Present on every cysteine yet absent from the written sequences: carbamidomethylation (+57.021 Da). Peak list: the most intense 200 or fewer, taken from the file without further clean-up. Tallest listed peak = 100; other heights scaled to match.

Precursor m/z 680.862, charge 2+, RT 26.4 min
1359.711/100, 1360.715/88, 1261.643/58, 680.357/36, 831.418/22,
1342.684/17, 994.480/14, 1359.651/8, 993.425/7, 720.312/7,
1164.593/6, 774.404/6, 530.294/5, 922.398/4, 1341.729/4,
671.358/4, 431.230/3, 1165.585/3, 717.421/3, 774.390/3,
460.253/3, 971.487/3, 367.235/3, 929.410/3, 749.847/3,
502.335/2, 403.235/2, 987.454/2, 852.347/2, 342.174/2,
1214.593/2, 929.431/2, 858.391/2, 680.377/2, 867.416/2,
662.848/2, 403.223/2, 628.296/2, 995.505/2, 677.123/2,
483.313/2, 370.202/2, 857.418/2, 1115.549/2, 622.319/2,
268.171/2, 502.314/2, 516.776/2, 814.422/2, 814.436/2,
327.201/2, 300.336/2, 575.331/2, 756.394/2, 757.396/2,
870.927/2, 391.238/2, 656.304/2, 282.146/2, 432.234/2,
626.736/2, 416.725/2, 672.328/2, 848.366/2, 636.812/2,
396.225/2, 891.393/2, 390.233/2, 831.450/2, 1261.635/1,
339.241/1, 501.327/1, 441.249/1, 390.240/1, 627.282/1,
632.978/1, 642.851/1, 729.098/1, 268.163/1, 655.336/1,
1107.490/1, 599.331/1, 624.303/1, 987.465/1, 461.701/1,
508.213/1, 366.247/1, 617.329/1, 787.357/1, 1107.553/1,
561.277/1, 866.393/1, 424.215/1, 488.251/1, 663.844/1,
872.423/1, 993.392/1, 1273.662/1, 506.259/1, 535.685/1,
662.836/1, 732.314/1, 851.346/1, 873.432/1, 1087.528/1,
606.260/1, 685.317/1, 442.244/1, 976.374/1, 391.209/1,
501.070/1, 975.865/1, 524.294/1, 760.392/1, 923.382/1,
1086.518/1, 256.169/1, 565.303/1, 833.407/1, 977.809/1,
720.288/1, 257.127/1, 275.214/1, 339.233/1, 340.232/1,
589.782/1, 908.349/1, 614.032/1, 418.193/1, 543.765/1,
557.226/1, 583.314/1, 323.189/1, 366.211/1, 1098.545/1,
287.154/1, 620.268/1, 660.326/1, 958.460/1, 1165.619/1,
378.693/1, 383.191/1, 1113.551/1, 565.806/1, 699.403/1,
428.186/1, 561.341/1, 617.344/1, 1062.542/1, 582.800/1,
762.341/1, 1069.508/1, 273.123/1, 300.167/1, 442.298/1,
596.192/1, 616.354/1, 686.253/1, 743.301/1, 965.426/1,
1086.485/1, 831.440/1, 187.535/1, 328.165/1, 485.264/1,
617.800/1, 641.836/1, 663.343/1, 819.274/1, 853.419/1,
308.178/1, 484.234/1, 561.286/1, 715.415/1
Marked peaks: y3 +DKK = 390.233; y7 = 774.404; y8 +G = 831.418; y9 +Y = 994.480; y10 +L = 1107.553; y11 +G = 1164.593; y11(2+) = 582.800; y12 +P = 1261.643; b4 = 367.235; b5 +Y = 530.294; b10 = 971.487; b11 +D = 1086.518; b12 +K = 1214.593; y6-NH3 = 660.326; y7-H2O = 756.394; y7-H2O(2+) = 378.693; y12-H2O(2+) = 622.319; a4 = 339.241; prec = 1360.715; int(PGL) = 268.163; int(PGLY) = 431.230; int(PGLYG) = 488.251; int(PTADDK) = 628.296; int(PGLY) isotope = 432.234; b11 isotope = 1087.528
Rank 1: VPGLYGPTADDKK
Match confidence: high, 99%
Close rivals: n/a
Molecular formula: C61H97N15O20; Calculated monoisotopic mass: 1359.7034 Da; Bond coverage: 9 of 12; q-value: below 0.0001; Residues the ladder does not order: P7-D10

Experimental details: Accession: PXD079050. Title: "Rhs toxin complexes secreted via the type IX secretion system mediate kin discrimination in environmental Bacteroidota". Organism(s): Chryseobacterium nematophagum. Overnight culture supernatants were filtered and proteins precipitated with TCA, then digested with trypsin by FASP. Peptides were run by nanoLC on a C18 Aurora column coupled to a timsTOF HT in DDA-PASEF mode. Conditions of this sample: material: culture supernatant (secreted proteins); genotype: wild type; time: overnight culture; extract: TCA precipitation. Digest: trypsin. The mass spectrometer was timsTOF HT.